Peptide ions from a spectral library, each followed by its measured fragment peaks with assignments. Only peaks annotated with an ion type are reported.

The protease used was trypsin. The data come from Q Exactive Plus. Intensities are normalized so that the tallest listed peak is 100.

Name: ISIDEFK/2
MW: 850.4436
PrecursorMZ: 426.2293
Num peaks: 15
84.045 3 imm. E-H2O
84.081 12 imm. K-NH3
86.097 100 imm. L/I
88.040 3 imm. D
120.081 12 imm. F
129.102 14 y1-H2O
130.086 4 y1-NH3
147.113 13 y1
173.128 6 a2
183.112 2 b2-H2O
201.123 6 b2
294.181 18 y2
538.250 6 y4
651.334 2 y5
738.363 9 y6
Assignment confidence: 85%